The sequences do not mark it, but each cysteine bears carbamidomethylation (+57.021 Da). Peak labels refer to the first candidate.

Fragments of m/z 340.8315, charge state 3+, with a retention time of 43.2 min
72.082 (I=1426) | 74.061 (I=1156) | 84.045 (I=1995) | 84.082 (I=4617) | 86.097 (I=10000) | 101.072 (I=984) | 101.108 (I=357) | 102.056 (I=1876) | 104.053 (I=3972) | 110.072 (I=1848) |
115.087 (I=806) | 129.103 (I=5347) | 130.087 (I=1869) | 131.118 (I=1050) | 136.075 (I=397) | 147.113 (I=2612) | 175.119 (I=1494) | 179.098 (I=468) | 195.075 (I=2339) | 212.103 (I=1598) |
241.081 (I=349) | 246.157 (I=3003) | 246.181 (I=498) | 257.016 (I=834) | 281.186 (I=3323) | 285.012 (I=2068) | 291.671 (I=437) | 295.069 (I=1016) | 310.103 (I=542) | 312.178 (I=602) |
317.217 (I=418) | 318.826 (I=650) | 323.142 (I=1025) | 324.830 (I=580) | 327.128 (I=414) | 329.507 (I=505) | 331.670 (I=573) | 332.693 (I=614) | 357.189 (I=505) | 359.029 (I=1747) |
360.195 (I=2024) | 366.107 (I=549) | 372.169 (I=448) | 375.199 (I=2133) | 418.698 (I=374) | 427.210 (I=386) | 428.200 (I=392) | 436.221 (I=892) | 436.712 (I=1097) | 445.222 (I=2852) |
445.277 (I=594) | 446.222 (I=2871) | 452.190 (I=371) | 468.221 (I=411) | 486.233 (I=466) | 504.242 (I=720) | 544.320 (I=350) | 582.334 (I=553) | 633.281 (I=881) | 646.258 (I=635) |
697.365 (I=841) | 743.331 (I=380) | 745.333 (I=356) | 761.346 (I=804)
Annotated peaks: 84.045 [Imm-E-H2O]; 84.082 [Imm-K-NH3]; 101.072 [Imm-Q]; 101.108 [Imm-K]; 102.056 [Imm-E]; 104.053 [Imm-M]; 175.119 [y1]; 179.098 [y3-H2O++]; 246.157 [y2]; 357.189 [y3-H2O]; 372.169 [y6-H2O++]; 375.199 [y3]; 436.221 [y7-H2O++]; 436.712 [y7-NH3++]; 445.222 [y7++]; 486.233 [y4-H2O]; 504.242 [y4]; 633.281 [y5]; 743.331 [y6-H2O]; 761.346 [y6]
Best match: MKQEEEAR, very strong, 99%
Mods: none | Calculated mass: 1019.4706 Da | Precursor error: +2.0 ppm | Species: Saccharomyces cerevisiae | Measured neutral mass: 1019.473 Da | Order not fixed by the main ion series: none

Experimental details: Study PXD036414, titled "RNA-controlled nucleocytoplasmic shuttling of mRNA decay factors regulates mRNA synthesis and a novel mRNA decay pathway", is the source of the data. In terms of species, the sample is from Saccharomyces cerevisiae. Experimental condition: treatment: anti-FLAG pull-down (bait Xrn1-FLAG); extract: SDS-PAGE in-gel tryptic digest. The peptides come from proteins digested with trypsin. MS/MS on Q Exactive, fragmentation by HCD.